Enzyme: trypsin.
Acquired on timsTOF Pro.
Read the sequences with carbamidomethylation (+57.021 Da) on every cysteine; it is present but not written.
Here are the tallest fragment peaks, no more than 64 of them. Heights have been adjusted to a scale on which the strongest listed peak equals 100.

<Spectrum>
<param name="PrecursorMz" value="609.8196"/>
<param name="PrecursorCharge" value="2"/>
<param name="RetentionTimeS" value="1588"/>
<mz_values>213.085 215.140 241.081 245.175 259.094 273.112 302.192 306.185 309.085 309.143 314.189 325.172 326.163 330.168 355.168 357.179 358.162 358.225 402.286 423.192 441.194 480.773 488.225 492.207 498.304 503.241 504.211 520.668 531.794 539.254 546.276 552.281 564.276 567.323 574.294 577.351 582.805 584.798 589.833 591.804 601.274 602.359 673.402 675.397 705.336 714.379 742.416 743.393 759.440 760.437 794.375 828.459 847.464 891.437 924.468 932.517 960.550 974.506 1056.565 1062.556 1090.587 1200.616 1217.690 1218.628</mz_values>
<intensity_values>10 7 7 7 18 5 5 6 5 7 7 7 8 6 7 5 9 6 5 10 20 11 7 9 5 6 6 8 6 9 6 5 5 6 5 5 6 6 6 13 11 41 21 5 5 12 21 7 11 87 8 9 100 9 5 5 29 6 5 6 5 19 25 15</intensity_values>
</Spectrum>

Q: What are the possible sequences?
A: EELSSASNIIR (almost certain, 99%)

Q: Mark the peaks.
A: 241.081 is b2-H2O; 259.094 is b2; 330.168 is int(ELS); 441.194 is b4-H2O; 480.773 is y9(2+); 498.304 is y4-NH3; 602.359 is y5; 673.402 is y6; 742.416 is y7-H2O; 760.437 is y7; 847.464 is y8; 960.550 is y9; 1218.628 is prec

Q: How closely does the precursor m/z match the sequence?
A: Taking 609.8199 as the calculated m/z, the error equals -0.4 ppm.

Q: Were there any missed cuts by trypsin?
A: It has none.

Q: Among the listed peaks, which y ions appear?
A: y5, y6, y7, y8 and y9.

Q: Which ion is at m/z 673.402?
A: m/z 673.402 represents y6, namely the last 6 residues (ASNIIR), charge 1+.